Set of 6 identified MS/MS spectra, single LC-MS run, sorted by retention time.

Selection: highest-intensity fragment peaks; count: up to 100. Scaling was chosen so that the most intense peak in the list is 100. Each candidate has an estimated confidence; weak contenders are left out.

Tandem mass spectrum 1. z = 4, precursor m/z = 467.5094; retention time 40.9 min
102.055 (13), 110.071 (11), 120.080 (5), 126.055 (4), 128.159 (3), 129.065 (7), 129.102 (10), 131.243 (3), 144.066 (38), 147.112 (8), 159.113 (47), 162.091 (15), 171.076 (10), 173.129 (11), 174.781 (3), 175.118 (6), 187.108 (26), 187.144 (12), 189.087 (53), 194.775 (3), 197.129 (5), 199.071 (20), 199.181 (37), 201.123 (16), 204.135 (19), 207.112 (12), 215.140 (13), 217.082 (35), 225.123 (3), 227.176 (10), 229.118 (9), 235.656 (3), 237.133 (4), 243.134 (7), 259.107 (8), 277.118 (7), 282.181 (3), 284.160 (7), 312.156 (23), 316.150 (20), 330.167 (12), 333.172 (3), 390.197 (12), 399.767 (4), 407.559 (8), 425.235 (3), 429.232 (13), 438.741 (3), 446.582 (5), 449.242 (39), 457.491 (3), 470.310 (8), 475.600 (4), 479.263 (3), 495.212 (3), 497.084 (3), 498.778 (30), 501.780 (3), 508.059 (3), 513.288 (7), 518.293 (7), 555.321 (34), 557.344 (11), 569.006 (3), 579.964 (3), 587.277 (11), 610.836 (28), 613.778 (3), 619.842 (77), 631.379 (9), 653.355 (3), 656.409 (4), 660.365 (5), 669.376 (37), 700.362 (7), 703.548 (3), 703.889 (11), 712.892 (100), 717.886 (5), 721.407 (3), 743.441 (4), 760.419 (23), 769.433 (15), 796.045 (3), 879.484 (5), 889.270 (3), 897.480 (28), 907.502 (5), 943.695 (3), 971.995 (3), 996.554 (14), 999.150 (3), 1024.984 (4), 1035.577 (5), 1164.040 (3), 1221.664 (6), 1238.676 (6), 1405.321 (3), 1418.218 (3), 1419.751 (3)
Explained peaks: y1 147.112; y2 204.135; y4 390.197; y5 518.293; y6 631.379; y7 760.419; y8 897.480; y8++ 449.242; y9 996.554; y9++ 498.778; y10++ 555.321; y11 1238.676; y11++ 619.842; y12++ 669.376; y12+++ 446.582; y13++ 712.892; y13+++ 475.600; y14++ 769.433; y14+++ 513.288; b2 217.082; b3 330.167; y1-H2O 129.102; y2-NH3 187.108; y3-NH3 316.150; y11-H2O++ 610.836; y12-H2O++ 660.365; y13-H2O++ 703.889; b2-H2O 199.071; b3-H2O 312.156; b4-H2O 425.235; a2 189.087; int(LS-CO) 173.129; int(TL-CO) 187.144; int(TL-H2O) 197.129; int(LL-CO) 199.181; int(LS) 201.123; int(TL) 215.140; int(EI-H2O) 225.123; int(LL) 227.176; int(VE) 229.118; int(VH) 237.133; int(EI) 243.134; int(LSVE) 429.232; int(EIVH) 479.263; Imm-E 102.055; Imm-H 110.071
Plausible peptides:
* DTLLSVEIVHELKGEGK (very high)
Elemental formula: C82H139N21O28

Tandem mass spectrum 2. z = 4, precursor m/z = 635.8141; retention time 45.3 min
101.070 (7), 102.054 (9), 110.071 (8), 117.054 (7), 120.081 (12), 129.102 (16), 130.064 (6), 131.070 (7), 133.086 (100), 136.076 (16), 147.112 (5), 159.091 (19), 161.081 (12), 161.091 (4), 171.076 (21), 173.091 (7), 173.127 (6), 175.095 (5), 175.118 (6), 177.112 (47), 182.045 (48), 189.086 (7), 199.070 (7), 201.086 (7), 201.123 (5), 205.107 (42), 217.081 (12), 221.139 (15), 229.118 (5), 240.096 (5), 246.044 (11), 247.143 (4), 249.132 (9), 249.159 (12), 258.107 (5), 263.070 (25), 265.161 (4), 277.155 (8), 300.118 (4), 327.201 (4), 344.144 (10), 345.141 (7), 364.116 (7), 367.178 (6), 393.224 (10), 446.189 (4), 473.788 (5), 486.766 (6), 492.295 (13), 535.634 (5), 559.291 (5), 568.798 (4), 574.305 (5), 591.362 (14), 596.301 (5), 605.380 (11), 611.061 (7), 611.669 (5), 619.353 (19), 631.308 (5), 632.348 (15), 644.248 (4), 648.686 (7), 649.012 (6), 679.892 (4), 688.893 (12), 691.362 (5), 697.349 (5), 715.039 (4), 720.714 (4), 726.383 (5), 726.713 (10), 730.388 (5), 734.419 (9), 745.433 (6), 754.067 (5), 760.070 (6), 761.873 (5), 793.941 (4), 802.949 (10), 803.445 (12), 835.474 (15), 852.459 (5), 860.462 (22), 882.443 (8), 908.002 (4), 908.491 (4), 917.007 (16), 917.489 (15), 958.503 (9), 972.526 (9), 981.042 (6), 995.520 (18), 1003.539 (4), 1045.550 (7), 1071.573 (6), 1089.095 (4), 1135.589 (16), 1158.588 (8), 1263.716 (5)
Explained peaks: y1 175.118; y3 393.224; y4 492.295; y5 605.380; y6 734.419; y7 835.474; y8 972.526; y8++ 486.766; y9 1135.589; y10++ 632.348; y11++ 688.893; y12++ 745.433; y13++ 802.949; y13+++ 535.634; y14++ 860.462; y15++ 917.007; y15+++ 611.669; y16++ 981.042; y17++ 1045.550; y18+++ 726.383; y19+++ 760.070; b2 263.070; b3 364.116; y9-H2O++ 559.291; y11-H2O++ 679.892; y13-H2O++ 793.941; y15-H2O++ 908.002; y15-NH3++ 908.491; b2-CH4SO 199.070; b3-CH4SO 300.118; p-H2O++++ 631.308; int(LDD) 344.144; int(SEQ) 345.141; int(TSEQ) 446.189; Imm-Q 101.070; Imm-E 102.054; Imm-H 110.071; Imm-F 120.081; Imm-Y 136.076; y18+++ isotope 726.713; y13++ isotope 803.445
Plausible peptides:
* DM(ox)TSEQLDDILKYHTEIVFAR (very high)
Elemental formula: C111H174N28O38S

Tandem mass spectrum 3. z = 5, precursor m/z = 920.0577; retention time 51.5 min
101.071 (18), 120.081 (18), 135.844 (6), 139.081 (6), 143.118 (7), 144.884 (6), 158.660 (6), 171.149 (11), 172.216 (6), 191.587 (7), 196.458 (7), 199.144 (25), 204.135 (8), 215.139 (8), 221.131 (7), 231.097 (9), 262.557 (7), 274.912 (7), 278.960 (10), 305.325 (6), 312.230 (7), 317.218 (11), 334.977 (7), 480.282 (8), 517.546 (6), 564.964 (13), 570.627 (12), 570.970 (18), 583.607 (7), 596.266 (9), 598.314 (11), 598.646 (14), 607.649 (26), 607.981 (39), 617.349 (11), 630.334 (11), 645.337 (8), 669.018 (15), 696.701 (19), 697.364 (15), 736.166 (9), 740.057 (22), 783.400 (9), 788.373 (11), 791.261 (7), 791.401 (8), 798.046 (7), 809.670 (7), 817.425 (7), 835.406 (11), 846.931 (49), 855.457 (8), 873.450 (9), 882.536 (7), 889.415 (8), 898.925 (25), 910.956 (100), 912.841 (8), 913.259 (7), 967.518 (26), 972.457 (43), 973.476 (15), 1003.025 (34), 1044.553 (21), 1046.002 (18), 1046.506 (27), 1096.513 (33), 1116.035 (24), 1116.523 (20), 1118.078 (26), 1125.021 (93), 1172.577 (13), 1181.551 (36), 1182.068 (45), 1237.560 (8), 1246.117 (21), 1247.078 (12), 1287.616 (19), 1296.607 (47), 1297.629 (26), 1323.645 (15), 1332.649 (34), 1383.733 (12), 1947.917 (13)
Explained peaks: y2 204.135; y3 317.218; y4 480.282; y5 617.349; y14++ 898.925; y15++ 972.457; y16++ 1046.002; y17++ 1096.513; y18++ 1125.021; y19++ 1181.551; y21++ 1296.607; b2 199.144; b3 312.230; b11++ 630.334; b15++ 846.931; b15+++ 564.964; b16++ 910.956; b16+++ 607.649; b17++ 967.518; b17+++ 645.337; b18++ 1003.025; b18+++ 669.018; b20++ 1118.078; b21+++ 783.400; y18-H2O++ 1116.035; y18-NH3++ 1116.523; y19-H2O++ 1172.577; y20-NH3++ 1237.560; y21-H2O++ 1287.616; b19-H2O++ 1044.553; a2 171.149; int(TE) 231.097; Imm-Q 101.071; Imm-F 120.081; b16+++ isotope 607.981; y16++ isotope 1046.506
Plausible peptides:
* VVLEKPFGHDHFSAQQLATELGTFFQEEEMYRVDHYLGK (high)
Elemental formula: C210H307N53O62S

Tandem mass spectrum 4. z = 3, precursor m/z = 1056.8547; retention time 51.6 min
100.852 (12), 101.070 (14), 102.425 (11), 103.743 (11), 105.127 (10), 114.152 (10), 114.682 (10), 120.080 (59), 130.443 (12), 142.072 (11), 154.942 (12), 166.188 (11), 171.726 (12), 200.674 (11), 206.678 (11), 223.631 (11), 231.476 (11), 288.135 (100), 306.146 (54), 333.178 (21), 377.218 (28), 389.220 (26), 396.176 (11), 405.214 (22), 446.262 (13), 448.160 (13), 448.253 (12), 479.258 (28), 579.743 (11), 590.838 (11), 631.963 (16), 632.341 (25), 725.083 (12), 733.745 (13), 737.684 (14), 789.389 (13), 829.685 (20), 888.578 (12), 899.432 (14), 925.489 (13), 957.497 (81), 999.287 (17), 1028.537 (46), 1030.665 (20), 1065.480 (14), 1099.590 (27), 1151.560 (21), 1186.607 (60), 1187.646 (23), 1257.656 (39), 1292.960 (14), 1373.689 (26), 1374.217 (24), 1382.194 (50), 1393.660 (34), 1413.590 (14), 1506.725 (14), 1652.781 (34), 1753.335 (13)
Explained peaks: y3 333.178; y4 446.262; y4++ 223.631; y5 632.341; y8 957.497; y8++ 479.258; y9 1028.537; y10 1099.590; y11 1186.607; y12 1257.656; y26++ 1382.194; b3 306.146; b4 405.214; b17++ 899.432; y26-NH3++ 1373.689; b3-H2O 288.135; b16-NH3 1652.781; a4 377.218; Imm-Q 101.070; Imm-F 120.080
Plausible peptides:
* GTFVPDILHGNFQEGGQLASAAPDLWIDAK isolated at M+1 (high)
Elemental formula: C144H215N37O44

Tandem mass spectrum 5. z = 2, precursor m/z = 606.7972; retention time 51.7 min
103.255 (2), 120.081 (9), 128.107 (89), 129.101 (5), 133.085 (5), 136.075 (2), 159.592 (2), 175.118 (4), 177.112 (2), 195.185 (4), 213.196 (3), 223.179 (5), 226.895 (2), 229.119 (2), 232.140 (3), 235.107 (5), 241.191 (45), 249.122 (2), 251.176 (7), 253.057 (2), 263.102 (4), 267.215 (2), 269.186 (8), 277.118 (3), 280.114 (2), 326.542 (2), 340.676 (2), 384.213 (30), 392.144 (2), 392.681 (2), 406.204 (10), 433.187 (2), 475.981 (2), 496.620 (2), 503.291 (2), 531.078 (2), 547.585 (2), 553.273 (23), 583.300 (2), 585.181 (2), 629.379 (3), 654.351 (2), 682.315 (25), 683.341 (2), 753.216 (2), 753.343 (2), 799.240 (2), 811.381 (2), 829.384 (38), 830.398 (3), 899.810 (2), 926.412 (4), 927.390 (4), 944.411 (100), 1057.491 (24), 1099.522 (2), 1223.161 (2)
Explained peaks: y1 175.118; y2 232.140; y4 406.204; y5 553.273; y6 682.315; y7 829.384; y8 944.411; y9 1057.491; b2 269.186; b3 384.213; y7-H2O 811.381; y8-NH3 927.390; b2-H2O 251.176; a1 128.107; a2 241.191; int(LD) 229.119; int(FS) 235.107; int(FE-CO) 249.122; int(DF) 263.102; int(FE) 277.118; int(DFE) 392.144; Imm-F 120.081
Plausible peptides:
* (ac)-LLDFEFSSGR (very high)
Elemental formula: C55H81N13O18

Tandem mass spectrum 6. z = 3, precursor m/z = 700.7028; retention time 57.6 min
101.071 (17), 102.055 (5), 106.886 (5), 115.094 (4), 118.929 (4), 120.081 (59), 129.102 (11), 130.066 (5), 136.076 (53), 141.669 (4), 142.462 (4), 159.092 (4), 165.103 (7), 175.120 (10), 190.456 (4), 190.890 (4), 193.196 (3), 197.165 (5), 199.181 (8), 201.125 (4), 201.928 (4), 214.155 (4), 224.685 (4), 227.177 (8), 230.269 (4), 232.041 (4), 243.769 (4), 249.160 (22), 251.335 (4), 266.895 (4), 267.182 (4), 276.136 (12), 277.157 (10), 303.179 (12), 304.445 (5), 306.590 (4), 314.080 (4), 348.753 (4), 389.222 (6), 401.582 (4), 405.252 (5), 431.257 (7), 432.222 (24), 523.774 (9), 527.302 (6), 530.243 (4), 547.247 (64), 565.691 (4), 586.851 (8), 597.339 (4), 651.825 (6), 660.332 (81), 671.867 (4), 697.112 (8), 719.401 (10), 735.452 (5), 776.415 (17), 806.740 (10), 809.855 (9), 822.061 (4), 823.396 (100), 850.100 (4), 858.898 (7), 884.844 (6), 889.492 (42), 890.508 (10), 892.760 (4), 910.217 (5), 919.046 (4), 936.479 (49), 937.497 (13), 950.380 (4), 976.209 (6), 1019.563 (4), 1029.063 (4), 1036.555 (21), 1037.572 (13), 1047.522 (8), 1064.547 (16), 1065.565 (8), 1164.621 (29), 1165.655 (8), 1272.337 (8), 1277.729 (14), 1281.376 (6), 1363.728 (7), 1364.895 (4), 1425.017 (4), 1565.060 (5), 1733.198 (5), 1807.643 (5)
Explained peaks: y1 175.120; y3 303.179; y4 432.222; y5 547.247; y6 660.332; y7 823.396; y8 936.479; y9 1064.547; b3 405.252; b5 719.401; b6 776.415; b7 889.492; b8 1036.555; b9 1164.621; b10 1277.729; y9-NH3 1047.522; y9-H2O++ 523.774; int(YL-CO) 249.160; int(FQ) 276.136; int(YL) 277.157; int(LFQ) 389.222; Imm-Q 101.071; Imm-E 102.055; Imm-F 120.081; Imm-Y 136.076; Imm-W 159.092
Plausible peptides:
* KYLWQGLFQLYLDEAGR (very high)
Elemental formula: C100H146N24O26

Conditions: The origin of the sample is Homo sapiens. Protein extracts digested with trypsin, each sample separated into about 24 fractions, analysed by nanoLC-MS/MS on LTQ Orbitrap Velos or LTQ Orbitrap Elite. The proteins had been digested by trypsin. Method used for fragmentation: HCD.